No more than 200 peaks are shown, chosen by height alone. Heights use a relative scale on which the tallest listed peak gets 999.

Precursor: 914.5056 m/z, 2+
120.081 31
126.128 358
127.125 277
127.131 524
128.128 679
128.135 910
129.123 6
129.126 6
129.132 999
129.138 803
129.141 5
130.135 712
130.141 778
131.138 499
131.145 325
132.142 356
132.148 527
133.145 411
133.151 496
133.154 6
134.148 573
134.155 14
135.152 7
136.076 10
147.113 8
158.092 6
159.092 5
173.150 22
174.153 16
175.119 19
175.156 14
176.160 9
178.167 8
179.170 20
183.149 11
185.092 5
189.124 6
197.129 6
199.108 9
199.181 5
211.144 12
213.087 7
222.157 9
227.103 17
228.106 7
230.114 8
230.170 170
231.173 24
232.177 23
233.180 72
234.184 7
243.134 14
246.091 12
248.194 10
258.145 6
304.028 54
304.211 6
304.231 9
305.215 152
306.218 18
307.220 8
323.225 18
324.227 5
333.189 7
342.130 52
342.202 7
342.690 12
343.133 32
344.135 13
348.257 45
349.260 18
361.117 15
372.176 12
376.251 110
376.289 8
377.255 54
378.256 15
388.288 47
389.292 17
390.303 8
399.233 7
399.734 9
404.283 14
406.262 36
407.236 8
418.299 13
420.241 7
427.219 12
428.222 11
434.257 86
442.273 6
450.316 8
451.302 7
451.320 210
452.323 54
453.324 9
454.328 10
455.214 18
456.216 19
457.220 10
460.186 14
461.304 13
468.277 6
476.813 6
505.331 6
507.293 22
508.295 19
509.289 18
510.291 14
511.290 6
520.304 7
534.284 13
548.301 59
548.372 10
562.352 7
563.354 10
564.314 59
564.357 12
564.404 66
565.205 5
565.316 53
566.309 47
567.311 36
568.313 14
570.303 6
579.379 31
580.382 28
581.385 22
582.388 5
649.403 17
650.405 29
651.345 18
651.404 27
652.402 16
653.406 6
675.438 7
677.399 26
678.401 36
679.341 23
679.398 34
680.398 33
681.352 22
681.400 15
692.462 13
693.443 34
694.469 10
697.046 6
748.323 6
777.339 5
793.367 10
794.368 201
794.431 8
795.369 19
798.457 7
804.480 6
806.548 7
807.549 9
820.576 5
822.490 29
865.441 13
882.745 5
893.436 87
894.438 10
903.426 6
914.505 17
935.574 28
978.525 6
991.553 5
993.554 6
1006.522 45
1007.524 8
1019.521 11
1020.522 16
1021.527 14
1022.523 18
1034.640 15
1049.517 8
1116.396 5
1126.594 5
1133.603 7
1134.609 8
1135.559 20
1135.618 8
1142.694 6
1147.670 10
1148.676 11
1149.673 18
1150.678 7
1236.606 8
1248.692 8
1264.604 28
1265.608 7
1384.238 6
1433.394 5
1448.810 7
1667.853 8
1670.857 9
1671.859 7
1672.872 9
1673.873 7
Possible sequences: {"[TMTpro]-ENMDVLEELK[TMTpro]": "secure"}
Modifications: a TMTpro tag on the N-terminus and a TMTpro tag on K10
Formula: C67[13C]14H136N14[15N]4O26S
Monoisotopic mass: 1826.9945 Da
Error: +1.2 ppm
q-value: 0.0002
Measured neutral mass: 1826.997 Da
Order taken from the database: none
Fragment matches: reporter at 126.128, reporter at 127.125, reporter at 127.131, reporter at 128.128, reporter at 128.135, reporter at 129.126, reporter at 129.132, reporter at 129.138, reporter at 129.141, reporter at 130.135, reporter at 130.141, reporter at 131.138, reporter at 131.145, reporter at 132.142, reporter at 132.148, reporter at 133.145, reporter at 133.151, reporter at 133.154, reporter at 134.148, reporter at 134.155, reporter at 135.152, tag ion at 305.215, tag ion M+1 at 306.218, tag ion M+2 at 307.220, internal VLE at 342.202, internal NMD at 361.117, internal LEE at 372.176, a(1) at 406.262, b(1) at 434.257, y(1) at 451.320, y(1) M+1 at 452.323, y(1) M+2 at 453.324, internal NMDV at 460.186, a(2) at 520.304, b(2) at 548.301, y(2) at 564.404, a(3) at 651.345, y(3)-H2O at 675.438, b(3) at 679.341, y(3) at 693.443, b(4)-NH3 at 777.339, b(4) at 794.368, b(4) M+1 at 795.369, y(4)-H2O at 804.480, y(4) at 822.490, a(5) at 865.441, b(5) at 893.436, b(5) M+1 at 894.438, precursor 2+ at 914.505, y(5) at 935.574, a(6) at 978.525, b(6) at 1006.522, b(6) M+1 at 1007.524, y(6) at 1034.640, b(7) at 1135.559, y(7) at 1149.673, y(7) M+1 at 1150.678, a(8) at 1236.606, b(8) at 1264.604, b(8) M+1 at 1265.608

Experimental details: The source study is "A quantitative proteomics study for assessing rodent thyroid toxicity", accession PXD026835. The sample comes from Rattus norvegicus. Experimental condition: strain: Wistar (RjHan:WI), male; material: liver; fraction: 1. The enzyme used for digestion was trypsin. The instrument was Q Exactive HF, and the fragmentation method was HCD.